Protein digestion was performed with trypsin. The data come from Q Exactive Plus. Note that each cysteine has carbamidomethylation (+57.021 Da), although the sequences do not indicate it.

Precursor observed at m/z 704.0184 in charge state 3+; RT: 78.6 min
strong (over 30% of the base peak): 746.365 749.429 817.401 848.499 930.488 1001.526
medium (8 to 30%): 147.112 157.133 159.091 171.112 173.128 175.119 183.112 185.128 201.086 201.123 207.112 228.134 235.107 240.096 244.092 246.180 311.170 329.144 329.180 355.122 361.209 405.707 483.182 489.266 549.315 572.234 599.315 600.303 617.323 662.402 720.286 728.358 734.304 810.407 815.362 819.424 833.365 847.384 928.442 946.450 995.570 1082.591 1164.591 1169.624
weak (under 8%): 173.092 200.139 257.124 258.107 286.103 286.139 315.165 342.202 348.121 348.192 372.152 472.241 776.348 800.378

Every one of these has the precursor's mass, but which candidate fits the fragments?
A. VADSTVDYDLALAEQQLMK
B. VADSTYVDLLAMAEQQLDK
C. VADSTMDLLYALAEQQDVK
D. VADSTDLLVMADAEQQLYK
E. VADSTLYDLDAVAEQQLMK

C.

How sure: 0.99
Fragment matches:
- 147.11: y1
- 246.18: y2
- 361.21: y3
- 489.27: y4
- 617.32: y5
- 746.37: y6
- 817.40: y7
- 930.49: y8
- 1001.53: y9
- 1164.59: y10
- 171.11: b2
- 286.14: b3
- 720.29: b7
- 833.37: b8
- 946.45: b9
- 472.24: y4-NH3
- 599.32: y5-H2O
- 600.30: y5-NH3
- 728.36: y6-H2O
- 800.38: y7-NH3
- 810.41: y14-NH3++
- 815.36: b8-H2O
- 928.44: b9-H2O
- 157.13: internal AL-CO
- 173.09: internal AE-CO
- 185.13: internal AL
- 201.09: internal AE
- 207.11: internal YA-CO
- 235.11: internal YA
- 240.10: internal EQ-H2O
- 244.09: internal QD
- 257.12: internal QQ
- 258.11: internal EQ
- 329.14: internal AEQ
- 342.20: internal DLL
- 348.12: internal TMD
- 348.19: internal LYA
- 372.15: internal QQD